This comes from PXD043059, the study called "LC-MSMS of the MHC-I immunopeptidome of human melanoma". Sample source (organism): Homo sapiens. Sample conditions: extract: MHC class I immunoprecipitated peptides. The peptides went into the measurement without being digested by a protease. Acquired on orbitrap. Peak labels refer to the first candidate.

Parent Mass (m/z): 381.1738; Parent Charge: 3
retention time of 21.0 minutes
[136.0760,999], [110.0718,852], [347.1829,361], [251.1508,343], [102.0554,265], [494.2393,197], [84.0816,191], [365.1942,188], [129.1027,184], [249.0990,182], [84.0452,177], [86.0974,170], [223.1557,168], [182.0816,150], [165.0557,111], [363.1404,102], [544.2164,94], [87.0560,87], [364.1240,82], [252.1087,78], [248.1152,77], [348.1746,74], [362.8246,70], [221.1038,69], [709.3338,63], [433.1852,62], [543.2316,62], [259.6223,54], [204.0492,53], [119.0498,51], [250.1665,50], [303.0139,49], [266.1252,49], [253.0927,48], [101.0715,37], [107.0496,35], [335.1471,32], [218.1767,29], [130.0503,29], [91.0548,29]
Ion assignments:
| m/z | ion |
|---|---|
| 84.0452 | Imm-E-H2O |
| 86.0974 | Imm-L/I |
| 87.0560 | Imm-N |
| 101.0715 | Imm-Q |
| 102.0554 | Imm-E |
| 110.0718 | Imm-H |
| 136.0760 | Imm-Y |
| 182.0816 | y1 |
| 223.1557 | a2 |
| 251.1508 | b2 |
| 252.1087 | internal HN |
| 266.1252 | internal QH |
| 347.1829 | b3-H2O |
| 365.1942 | b3 |
| 433.1852 | y3 |
| 494.2393 | b4 |
| 543.2316 | y4-H2O |
| 544.2164 | y4-NH3 |
| 709.3338 | b6 |
Peptide matches:
1. HLNESQHNY (high)
Precursor mass error: +4.1 ppm | Intensity explained: 73% | Backbone bonds with an ion: 5 of 8 | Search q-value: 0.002 | Protein's organism: Homo sapiens | Order taken from the database: H1-L2, S5-Q6, H7-N8